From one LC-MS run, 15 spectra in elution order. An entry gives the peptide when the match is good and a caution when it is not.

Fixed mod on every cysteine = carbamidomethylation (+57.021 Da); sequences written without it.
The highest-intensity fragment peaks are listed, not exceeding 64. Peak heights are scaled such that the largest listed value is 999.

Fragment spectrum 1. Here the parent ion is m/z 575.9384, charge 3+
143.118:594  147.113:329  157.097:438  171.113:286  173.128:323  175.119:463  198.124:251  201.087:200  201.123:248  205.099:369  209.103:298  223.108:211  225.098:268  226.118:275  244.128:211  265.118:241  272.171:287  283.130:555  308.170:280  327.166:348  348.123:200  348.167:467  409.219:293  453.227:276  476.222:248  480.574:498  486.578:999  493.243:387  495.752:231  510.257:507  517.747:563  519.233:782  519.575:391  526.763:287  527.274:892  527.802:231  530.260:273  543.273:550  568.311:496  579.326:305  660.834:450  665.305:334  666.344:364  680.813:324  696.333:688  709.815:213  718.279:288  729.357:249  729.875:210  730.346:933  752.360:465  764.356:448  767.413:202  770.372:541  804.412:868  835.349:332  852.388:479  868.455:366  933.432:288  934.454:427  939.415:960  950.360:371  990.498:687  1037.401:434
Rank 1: VAHSDKPGS(ph)TSAVSFR, probability 70% or VAHSDKPGSTS(ph)AVSFR, probability 20% or VAHSDKPGST(ph)SAVSFR, probability 10%
These differ only in where the modification sits.
Protein match: Vesicle-associated membrane protein-associated protein A (Vapa, Q9WV55)
Annotated peaks (best match): 175.119 [y1+], 409.219 [y3+], 579.326 [y5+], 767.413 [y7+], 709.815 [y13++], 519.233 [y14+++], 171.113 [b2+], 308.170 [b3+], 990.498 [y10-H3PO4+], 495.752 [y10-H3PO4++], 660.834 [y13-H3PO4++], 729.357 [y14-H3PO4++], 143.118 [a2+], 543.273 [precursor-H3PO4+++]

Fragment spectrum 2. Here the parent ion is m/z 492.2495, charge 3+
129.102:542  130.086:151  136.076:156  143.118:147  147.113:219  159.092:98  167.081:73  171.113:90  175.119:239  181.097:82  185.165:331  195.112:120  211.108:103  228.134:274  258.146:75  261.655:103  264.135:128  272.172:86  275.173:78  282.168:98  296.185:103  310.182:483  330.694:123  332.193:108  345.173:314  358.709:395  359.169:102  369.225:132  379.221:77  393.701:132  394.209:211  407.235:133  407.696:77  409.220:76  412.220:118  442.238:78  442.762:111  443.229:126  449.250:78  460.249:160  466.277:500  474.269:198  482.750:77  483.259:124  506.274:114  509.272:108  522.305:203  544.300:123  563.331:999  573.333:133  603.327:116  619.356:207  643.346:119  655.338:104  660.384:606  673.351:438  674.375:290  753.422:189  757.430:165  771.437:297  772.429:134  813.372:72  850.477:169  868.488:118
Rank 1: VQTT(ph)PPPTIQGQK, probability 70% or VQT(ph)TPPPTIQGQK, probability 25%
These differ only in where the modification sits.
Protein match: AP2-associated protein kinase 1 (Aak1, Q3UHJ0)
Annotated peaks (best match): 147.113 [y1+], 275.173 [y2+], 332.193 [y3+], 460.249 [y4+], 573.333 [y5+], 674.375 [y6+], 771.437 [y7+], 868.488 [y8+], 228.134 [b2+], 129.102 [y1-H2O+], 130.086 [y1-NH3+], 258.146 [y2-NH3+], 442.238 [y4-H2O+], 443.229 [y4-NH3+], 753.422 [y7-H2O+], 850.477 [y8-H2O+], 474.269 [y9-H2O++], 211.108 [b2-NH3+], 412.220 [b4-H3PO4+], 509.272 [b5-H3PO4+]

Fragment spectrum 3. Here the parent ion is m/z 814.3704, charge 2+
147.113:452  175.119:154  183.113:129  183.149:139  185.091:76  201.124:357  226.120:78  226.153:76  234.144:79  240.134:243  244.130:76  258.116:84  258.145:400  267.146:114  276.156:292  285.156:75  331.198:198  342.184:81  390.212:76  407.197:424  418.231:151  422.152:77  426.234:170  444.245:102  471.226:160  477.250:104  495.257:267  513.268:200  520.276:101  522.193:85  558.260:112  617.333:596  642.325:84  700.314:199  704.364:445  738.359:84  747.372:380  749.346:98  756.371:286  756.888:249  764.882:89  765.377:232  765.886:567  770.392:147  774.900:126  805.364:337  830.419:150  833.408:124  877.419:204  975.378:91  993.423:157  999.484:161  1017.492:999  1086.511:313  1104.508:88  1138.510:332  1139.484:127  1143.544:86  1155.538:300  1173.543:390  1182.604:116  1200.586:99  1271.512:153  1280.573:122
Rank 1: EVKSS(ph)PSESPLMEK, probability 98%
Formula: C65H111N16O28PS
Calculated monoisotopic mass: 1626.7212 Da
Matched intensity: 52%
Cleavages seen: 11 of 13
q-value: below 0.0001
Protein match: Sodium-dependent phosphate transporter 1 (Slc20a1, Q61609)
Stretches of unproven order: E1-V2, P6-S7
Annotated peaks: 147.113 [y1+], 276.156 [y2+], 407.197 [y3+], 520.276 [y4+], 617.333 [y5+], 704.364 [y6+], 833.408 [y7+], 1017.492 [y9+], 1271.512 [y11+], 700.314 [y12++], 444.245 [b4+], 258.145 [y2-H2O+], 999.484 [y9-H2O+], 1086.511 [y10-H3PO4+], 1173.543 [y11-H3PO4+], 426.234 [b4-H2O+], 513.268 [b5-H3PO4+], 201.124 [a2+], 765.377 [precursor-H3PO4++], 805.364 [precursor-H2O++], 185.091 [internal PS], 342.184 [internal PLM], 471.226 [internal PLME]

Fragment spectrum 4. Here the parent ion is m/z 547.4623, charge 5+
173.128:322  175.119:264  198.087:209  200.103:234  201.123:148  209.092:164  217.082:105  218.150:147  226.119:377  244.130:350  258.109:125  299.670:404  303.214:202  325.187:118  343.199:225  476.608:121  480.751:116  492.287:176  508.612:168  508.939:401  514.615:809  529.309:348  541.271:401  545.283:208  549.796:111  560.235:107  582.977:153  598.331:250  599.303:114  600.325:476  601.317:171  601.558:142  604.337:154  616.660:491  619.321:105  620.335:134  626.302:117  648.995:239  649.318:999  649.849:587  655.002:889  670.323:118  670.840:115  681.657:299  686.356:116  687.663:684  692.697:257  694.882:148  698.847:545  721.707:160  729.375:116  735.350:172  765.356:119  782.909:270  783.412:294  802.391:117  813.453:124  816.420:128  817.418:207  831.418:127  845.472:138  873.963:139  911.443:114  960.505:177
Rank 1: GSAQESLDTIS(ph)PKNQHDEKELQAK, probability 90%
Formula: C110H182N33O46P
Calculated monoisotopic mass: 2732.2654 Da
Matched intensity: 23%
Cleavages seen: 8 of 23
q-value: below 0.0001
Protein match: Microtubule-associated protein 2 (Map2, P20357)
Stretches of unproven order: G1-S6, T9-S11, P12-K13, N14-H16, E18-Q22, A23-K24
Annotated peaks: 218.150 [y2+], 845.472 [y7+], 960.505 [y8+], 480.751 [y8++], 670.323 [y11++], 782.909 [y13++], 649.318 [y16+++], 687.663 [y17+++], 560.235 [b6+], 201.123 [y2-NH3+], 817.418 [y14-H3PO4++], 873.963 [y15-H3PO4++], 198.087 [b3-H2O+], 783.412 [y13++ 13C]

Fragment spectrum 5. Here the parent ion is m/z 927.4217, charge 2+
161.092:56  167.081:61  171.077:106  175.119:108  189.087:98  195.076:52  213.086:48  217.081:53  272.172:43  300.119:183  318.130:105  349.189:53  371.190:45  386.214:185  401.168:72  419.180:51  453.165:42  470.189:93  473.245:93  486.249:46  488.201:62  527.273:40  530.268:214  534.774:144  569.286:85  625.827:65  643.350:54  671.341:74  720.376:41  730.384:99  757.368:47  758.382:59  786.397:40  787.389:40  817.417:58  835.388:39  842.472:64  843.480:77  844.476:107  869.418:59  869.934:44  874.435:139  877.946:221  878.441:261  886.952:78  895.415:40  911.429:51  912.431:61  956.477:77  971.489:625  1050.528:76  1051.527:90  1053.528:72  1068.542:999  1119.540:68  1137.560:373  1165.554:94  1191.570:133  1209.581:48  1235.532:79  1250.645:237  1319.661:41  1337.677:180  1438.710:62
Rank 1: TSETSIS(ph)PPGSSIGSPNR, probability 99%
Formula: C72H121N22O33P
Calculated monoisotopic mass: 1852.8204 Da
Matched intensity: 66%
Cleavages seen: 14 of 17
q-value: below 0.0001
Protein match: Actin-binding LIM protein 3 (Ablim3, Q69ZX8)
Stretches of unproven order: T1-S2, S5-I6, P16-N17
Annotated peaks: 175.119 [y1+], 386.214 [y3+], 473.245 [y4+], 530.268 [y5+], 643.350 [y6+], 730.384 [y7+], 817.417 [y8+], 874.435 [y9+], 971.489 [y10+], 486.249 [y10++], 1068.542 [y11+], 534.774 [y11++], 1235.532 [y12+], 189.087 [b2+], 318.130 [b3+], 419.180 [b4+], 1050.528 [y11-H2O+], 1137.560 [y12-H3PO4+], 569.286 [y12-H3PO4++], 1250.645 [y13-H3PO4+], 625.827 [y13-H3PO4++], 1337.677 [y14-H3PO4+], 171.077 [b2-H2O+], 300.119 [b3-H2O+], 401.168 [b4-H2O+], 488.201 [b5-H2O+], 161.092 [a2+], 217.081 [internal SE], 1051.527 [y11-H2O+ 13C]

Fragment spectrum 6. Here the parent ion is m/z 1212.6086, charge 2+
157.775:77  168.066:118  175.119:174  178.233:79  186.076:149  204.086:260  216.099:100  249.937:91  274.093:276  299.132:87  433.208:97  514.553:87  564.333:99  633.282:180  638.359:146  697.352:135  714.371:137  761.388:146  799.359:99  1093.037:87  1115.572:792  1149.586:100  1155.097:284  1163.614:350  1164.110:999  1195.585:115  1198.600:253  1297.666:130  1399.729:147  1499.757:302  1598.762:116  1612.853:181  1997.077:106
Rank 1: GISQTNLITTVT(ph)PEKKAEEER, probability 90%
Formula: C99H171N28O40P
Calculated monoisotopic mass: 2423.1945 Da
Matched intensity: 46%
Cleavages seen: 6 of 20
Stretches of unproven order: G1-L7, I8-T12, P13-K15, A17-E18
Annotated peaks: 175.119 [y1+], 433.208 [y3+], 633.282 [y5+], 761.388 [y6+], 1115.572 [y9+], 714.371 [b7+], 1198.600 [y10-H3PO4+], 1297.666 [y11-H3PO4+], 1499.757 [y13-H3PO4+], 1612.853 [y14-H3PO4+], 697.352 [b7-NH3+], 1163.614 [precursor-H3PO4++], 216.099 [internal SQ]

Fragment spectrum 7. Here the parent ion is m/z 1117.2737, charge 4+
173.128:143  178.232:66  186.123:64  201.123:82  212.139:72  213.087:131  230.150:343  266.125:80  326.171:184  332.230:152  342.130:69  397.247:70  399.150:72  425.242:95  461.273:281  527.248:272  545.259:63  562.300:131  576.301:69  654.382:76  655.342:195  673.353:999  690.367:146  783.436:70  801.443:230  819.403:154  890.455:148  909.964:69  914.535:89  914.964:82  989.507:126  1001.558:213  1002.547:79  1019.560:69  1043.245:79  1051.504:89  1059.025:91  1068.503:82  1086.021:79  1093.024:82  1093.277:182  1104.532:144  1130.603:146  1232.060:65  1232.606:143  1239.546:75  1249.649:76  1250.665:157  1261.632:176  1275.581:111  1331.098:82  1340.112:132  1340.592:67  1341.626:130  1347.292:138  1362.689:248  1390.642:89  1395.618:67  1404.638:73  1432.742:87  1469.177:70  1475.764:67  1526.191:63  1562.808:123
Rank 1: VTKPDLVHQEAVDKEESYES(ph)SGEHESLTMESLKPDEGKK, probability 80% or VTKPDLVHQEAVDKEESYESS(ph)GEHESLTMESLKPDEGKK, probability 10% or VTKPDLVHQEAVDKEES(ph)YESSGEHESLTMESLKPDEGKK, probability 5%
These differ only in where the modification sits.
Protein match: Microtubule-associated protein 2 (Map2, P20357)
Annotated peaks (best match): 332.230 [y3+], 461.273 [y4+], 576.301 [y5+], 673.353 [y6+], 801.443 [y7+], 914.535 [y8+], 1001.558 [y9+], 1130.603 [y10+], 1261.632 [y11+], 1362.689 [y12+], 1475.764 [y13+], 1562.808 [y14+], 914.964 [y16++], 1051.504 [y19++], 201.123 [b2+], 654.382 [b6+], 1432.742 [b13+], 909.964 [b16++], 655.342 [y6-H2O+], 783.436 [y7-H2O+], 1086.021 [y20-H3PO4++], 1232.060 [y22-H3PO4++], 1275.581 [y23-H3PO4++], 1340.112 [y24-H3PO4++], 1404.638 [y25-H3PO4++], 1526.191 [y27-H3PO4++], 173.128 [a2+], 186.123 [internal GK], 212.139 [internal TK-H2O], 213.087 [internal PD], 230.150 [internal TK], 266.125 [internal HQ], 326.171 [internal PDL], 342.130 [internal PDE], 399.150 [internal PDEG], 425.242 [internal PDLV], 527.248 [internal PDEGK], 562.300 [internal PDLVH]

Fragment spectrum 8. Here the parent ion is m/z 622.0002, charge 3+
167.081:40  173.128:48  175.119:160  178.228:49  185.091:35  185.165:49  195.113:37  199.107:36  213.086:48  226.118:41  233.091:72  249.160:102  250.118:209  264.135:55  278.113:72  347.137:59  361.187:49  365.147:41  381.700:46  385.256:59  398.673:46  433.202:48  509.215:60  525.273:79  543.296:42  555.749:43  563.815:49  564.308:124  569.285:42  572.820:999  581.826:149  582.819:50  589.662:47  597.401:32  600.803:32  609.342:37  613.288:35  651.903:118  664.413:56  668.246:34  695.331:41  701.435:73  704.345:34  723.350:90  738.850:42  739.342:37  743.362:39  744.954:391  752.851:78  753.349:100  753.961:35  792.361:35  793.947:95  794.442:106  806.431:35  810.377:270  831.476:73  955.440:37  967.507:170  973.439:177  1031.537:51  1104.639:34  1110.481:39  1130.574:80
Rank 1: NYSVGSRPLKPLS(ph)PLR, probability 90%
Formula: C80H135N24O25P
Calculated monoisotopic mass: 1862.9768 Da
Matched intensity: 27%
Cleavages seen: 5 of 15
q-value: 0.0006
Protein match: 6-phosphofructo-2-kinase/fructose-2,6-bisphosphatase 2 (Pfkfb2, P70265)
Stretches of unproven order: N1-Y2, V4-K10, P11-S13, P14-L15
Annotated peaks: 175.119 [y1+], 385.256 [y3+], 381.700 [y6++], 793.947 [y14++], 278.113 [b2+], 365.147 [b3+], 664.413 [y6-H3PO4+], 651.903 [y12-H3PO4++], 701.435 [y13-H3PO4++], 744.954 [y14-H3PO4++], 347.137 [b3-H2O+], 543.296 [b10-NH3++], 250.118 [a2+], 794.442 [y14++ 13C]

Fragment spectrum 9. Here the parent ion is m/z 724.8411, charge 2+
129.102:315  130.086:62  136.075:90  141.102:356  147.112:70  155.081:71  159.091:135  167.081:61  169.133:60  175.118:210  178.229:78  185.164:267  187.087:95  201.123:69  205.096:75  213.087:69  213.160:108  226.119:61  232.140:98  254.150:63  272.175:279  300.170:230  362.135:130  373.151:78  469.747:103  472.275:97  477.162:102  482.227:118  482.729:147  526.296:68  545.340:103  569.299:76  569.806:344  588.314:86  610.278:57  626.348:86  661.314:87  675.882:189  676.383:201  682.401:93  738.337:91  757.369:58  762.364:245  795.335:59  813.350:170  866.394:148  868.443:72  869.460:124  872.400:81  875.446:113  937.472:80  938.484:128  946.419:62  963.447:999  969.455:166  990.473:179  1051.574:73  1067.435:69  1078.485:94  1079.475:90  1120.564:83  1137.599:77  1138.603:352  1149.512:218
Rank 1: LWADPGAQACFGR, probability 99%
Formula: C64H93N19O18S
Calculated monoisotopic mass: 1447.6667 Da
Matched intensity: 31%
Cleavages seen: 7 of 12
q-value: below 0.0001
Protein match: Guanine nucleotide-binding protein G(z) subunit alpha (Gnaz, O70443)
Stretches of unproven order: L1-W2, A3-D4, G6-A7, A9-F11
Annotated peaks: 175.118 [y1+], 232.140 [y2+], 610.278 [y5+], 738.337 [y6+], 866.394 [y8+], 963.447 [y9+], 482.227 [y9++], 1149.512 [y11+], 300.170 [b2+], 946.419 [y9-NH3+], 272.175 [a2+], 226.119 [internal PGA], 373.151 [internal WAD], 159.091 [imm. W]

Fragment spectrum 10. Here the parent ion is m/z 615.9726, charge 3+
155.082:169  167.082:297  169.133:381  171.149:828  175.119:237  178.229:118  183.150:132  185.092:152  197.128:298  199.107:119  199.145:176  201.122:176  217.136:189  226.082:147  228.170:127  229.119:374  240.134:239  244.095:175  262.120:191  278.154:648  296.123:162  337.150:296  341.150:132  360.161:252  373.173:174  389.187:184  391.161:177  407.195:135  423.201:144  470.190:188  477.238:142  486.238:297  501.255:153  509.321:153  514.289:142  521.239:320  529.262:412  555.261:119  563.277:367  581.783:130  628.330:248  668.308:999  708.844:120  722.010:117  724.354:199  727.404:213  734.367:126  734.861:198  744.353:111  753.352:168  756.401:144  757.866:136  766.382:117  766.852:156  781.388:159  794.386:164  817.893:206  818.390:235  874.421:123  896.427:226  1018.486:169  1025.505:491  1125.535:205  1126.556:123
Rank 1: IDMIFTPGPPST(ph)PKHK, probability 75% or IDMIFTPGPPS(ph)TPKHK, probability 15%
These differ only in where the modification sits.
Protein match: Potassium voltage-gated channel subfamily KQT member 3 (Kcnq3, Q8K3F6)
Annotated peaks (best match): 509.321 [y4+], 389.187 [y6++], 874.421 [y7+], 486.238 [y8++], 563.277 [y10++], 229.119 [b2+], 360.161 [b3+], 477.238 [y8-H2O++], 514.289 [y10-H3PO4++], 201.122 [a2+]

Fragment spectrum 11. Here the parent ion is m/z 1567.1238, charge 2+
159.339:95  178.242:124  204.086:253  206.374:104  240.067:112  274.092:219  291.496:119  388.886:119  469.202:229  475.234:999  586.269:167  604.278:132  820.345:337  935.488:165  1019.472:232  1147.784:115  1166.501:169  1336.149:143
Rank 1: EGTQASEGYFSQS(ph)QEEEFAQSEEPCAK, probability 20% or EGTQASEGYFS(ph)QSQEEEFAQSEEPCAK, probability 15% or EGT(ph)QASEGYFSQSQEEEFAQSEEPCAK, probability 10% or EGTQAS(ph)EGYFSQSQEEEFAQSEEPCAK, probability 10%
These differ only in where the modification sits.
Annotated peaks (best match): 475.234 [y4+], 604.278 [y5+], 820.345 [y7+], 1166.501 [y10+], 586.269 [y5-H2O+], 469.202 [b5-H2O+]

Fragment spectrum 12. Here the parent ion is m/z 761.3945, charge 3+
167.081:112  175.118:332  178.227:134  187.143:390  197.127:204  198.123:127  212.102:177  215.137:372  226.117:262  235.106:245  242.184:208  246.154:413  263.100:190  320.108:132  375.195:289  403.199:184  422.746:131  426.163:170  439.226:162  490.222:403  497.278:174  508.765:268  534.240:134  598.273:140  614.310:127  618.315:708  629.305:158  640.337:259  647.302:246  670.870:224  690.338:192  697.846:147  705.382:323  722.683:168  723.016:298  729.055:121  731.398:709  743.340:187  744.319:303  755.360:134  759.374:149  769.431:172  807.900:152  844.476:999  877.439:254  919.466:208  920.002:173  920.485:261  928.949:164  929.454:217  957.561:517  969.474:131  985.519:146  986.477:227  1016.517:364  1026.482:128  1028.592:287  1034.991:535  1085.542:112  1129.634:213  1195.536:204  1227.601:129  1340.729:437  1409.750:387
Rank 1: LTMGMLKS(ph)PNTAILIKDEAR, probability 99%
Formula: C95H169N26O32PS2
Calculated monoisotopic mass: 2281.1575 Da
Matched intensity: 56%
Cleavages seen: 14 of 19
Protein match: SRC kinase signaling inhibitor 1 (Srcin1, Q9QWI6)
Stretches of unproven order: L1-T2, M3-G4, L6-S8, P9-N10
Annotated peaks: 175.118 [y1+], 246.154 [y2+], 375.195 [y3+], 490.222 [y4+], 618.315 [y5+], 731.398 [y6+], 844.476 [y7+], 422.746 [y7++], 957.561 [y8+], 1028.592 [y9+], 1129.634 [y10+], 1340.729 [y12+], 670.870 [y12++], 215.137 [b2+], 403.199 [b4+], 534.240 [b5+], 1409.750 [y13-H3PO4+], 705.382 [y13-H3PO4++], 769.431 [y14-H3PO4++], 920.002 [y17-H3PO4++], 985.519 [y18-H3PO4++], 197.127 [b2-H2O+], 629.305 [b6-H2O+], 1227.601 [b12-H3PO4+], 614.310 [b12-H3PO4++], 187.143 [a2+], 212.102 [internal PN], 242.184 [internal LK], 320.108 [internal MGM]

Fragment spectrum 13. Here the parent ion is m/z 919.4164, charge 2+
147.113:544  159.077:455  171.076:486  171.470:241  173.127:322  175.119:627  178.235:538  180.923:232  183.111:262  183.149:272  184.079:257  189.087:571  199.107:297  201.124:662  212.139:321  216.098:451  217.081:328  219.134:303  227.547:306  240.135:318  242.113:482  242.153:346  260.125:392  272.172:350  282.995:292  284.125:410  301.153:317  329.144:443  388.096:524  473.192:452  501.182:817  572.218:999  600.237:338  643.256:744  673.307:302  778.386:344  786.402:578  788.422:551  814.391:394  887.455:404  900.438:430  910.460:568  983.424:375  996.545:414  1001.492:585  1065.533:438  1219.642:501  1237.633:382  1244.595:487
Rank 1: SATSSSPGS(ph)PIHSLETSL, probability 40% or SATSSS(ph)PGSPIHSLETSL, probability 25% or SATS(ph)SSPGSPIHSLETSL, probability 10% or SATS(ph)SSPGSPLHSLETSL, probability 10%
Annotated peaks (best match): 219.134 [y2+], 786.402 [y7+], 996.545 [y9+], 159.077 [b2+], 260.125 [b3+], 201.124 [y2-H2O+], 1219.642 [y12-H3PO4+], 242.113 [b3-H2O+], 329.144 [b4-H2O+]

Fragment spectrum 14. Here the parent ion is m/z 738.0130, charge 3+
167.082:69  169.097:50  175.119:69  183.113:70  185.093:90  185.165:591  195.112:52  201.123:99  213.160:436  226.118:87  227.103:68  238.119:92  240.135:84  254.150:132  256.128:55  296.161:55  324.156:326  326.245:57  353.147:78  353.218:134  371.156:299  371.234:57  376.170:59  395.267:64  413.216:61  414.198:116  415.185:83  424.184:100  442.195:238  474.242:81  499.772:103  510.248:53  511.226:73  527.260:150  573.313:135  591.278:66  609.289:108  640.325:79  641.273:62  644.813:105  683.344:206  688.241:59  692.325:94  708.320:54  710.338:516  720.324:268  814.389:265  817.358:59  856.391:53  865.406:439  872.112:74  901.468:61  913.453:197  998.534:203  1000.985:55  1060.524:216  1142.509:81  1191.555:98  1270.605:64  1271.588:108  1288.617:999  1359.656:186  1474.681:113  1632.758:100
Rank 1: (pyro)-QSGT(ph)PPGMGAPGIPGASIVGGAGGR, probability 75% or (pyro)-QS(ph)GTPPGMGAPGIPGASIVGGAGGR, probability 10%
These differ only in where the modification sits.
Protein match: RAB11-binding protein RELCH (Relch, Q148V7)
Annotated peaks (best match): 175.119 [y1+], 474.242 [y6+], 573.313 [y7+], 901.468 [y11+], 998.534 [y12+], 499.772 [y12++], 688.241 [b7+], 1270.605 [b15-H3PO4+]

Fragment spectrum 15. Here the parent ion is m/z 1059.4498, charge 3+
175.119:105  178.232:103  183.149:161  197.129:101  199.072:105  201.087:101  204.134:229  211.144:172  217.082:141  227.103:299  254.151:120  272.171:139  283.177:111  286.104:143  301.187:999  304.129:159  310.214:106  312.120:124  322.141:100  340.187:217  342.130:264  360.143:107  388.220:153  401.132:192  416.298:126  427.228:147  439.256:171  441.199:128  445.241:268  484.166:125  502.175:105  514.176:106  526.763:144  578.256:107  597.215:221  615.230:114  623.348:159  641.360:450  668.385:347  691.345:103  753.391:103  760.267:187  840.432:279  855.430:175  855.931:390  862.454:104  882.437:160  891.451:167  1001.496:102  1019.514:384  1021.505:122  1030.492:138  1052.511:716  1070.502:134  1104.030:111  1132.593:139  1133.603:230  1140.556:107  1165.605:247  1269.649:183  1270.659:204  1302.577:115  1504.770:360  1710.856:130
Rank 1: (ac)-ASES(ph)DTEEFYDAPEDVHLGTGYPVGSPGK, probability 55% or (ac)-ASESDT(ph)EEFYDAPEDVHLGTGYPVGSPGK, probability 20% or (ac)-ASESDTEEFY(ph)DAPEDVHLGTGYPVGSPGK, probability 10% or (ac)-AS(ph)ESDTEEFYDAPEDVHLGTGYPVGSPGK, probability 5%
These differ only in where the modification sits.
Protein match: WD repeat-containing protein 44 (Wdr44, Q6NVE8)
Annotated peaks (best match): 204.134 [y2+], 301.187 [y3+], 388.220 [y4+], 445.241 [y5+], 641.360 [y7+], 1019.514 [y11+], 1132.593 [y12+], 1269.649 [y13+], 855.430 [y17++], 201.087 [b2+], 283.177 [y3-H2O+], 427.228 [y5-H2O+], 623.348 [y7-H2O+], 1001.496 [y11-H2O+], 882.437 [y18-NH3++], 312.120 [b3-H2O+], 514.176 [b5-H3PO4+], 615.230 [b6-H3PO4+], 254.151 [internal PVG], 304.129 [internal TGY-H2O], 322.141 [internal TGY], 342.130 [internal PED], 360.143 [internal TEE], 441.199 [internal PEDV], 578.256 [internal PEDVH], 691.345 [internal PEDVHL], 1270.659 [y13+ 13C]

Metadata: Origin (species): Mus musculus. Sample details: strain: C57; material: sensorimotor cortex homogenate; treatment: monomeric alpha-synuclein (control); time: 3 months post-injection; extract: phosphopeptide enrichment (PolyMAC). Digestion enzyme: trypsin. The peptide ions were fragmented by HCD; the mass spectrometer was Orbitrap Fusion Lumos.